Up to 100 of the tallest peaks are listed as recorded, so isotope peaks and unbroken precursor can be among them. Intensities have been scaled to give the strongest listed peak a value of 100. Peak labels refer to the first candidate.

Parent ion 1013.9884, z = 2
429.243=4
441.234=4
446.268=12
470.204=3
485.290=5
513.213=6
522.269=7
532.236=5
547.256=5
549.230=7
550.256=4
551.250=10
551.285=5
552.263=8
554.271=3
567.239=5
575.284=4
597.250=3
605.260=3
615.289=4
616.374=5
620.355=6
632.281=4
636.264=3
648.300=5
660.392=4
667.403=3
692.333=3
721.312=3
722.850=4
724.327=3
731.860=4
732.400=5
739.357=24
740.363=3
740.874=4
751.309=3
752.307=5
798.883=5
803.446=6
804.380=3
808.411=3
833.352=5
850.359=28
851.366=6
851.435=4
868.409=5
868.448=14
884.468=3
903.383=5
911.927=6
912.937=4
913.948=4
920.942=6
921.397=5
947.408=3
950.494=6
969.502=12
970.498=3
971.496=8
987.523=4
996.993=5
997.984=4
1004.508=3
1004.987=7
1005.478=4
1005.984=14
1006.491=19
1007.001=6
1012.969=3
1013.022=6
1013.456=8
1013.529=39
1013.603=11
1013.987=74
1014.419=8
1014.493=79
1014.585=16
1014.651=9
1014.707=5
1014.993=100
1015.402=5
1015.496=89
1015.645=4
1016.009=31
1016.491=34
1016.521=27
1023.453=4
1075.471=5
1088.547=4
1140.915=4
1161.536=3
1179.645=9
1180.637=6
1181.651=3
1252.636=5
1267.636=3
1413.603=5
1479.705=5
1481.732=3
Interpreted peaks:
ion	m/z
y4+	446.268
y6+ +GI	616.374
y10+	987.523
y11+ +T	1088.547
y14++ +PEY	739.357
y17++ +FDT	920.942
b5+	550.256
y4-NH3+	429.243
y10-H2O+	969.502
y17-H2O++	911.927
b5-H2O+	532.236
b8-H2O+	921.397
prec-H2O++	1004.987
prec++	1013.987
y10-H2O+ iso1	970.498
prec++ iso1	1014.493
Best hit: VSFDTPEYTANADGIGTLR (90%)
Mods: none; Error: -1.0 ppm; Intensity explained: 25%; Precursor neutral mass: 2025.962 Da; Residues the ladder does not order: V1-S2, F3-T5, P6-Y8, A10-D13, G14-I15, G16-R19

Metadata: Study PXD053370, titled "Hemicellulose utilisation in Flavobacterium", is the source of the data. Material from Flavobacterium sp. F52 was analysed. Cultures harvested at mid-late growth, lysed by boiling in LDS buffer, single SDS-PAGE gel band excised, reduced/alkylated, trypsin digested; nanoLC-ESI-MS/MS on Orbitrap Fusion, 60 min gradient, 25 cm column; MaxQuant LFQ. Conditions of this sample: strain: DSM2064 (UW101); material: whole cells; medium: minimal A medium with glucose. Digestion protease: trypsin. MS used: Orbitrap Fusion.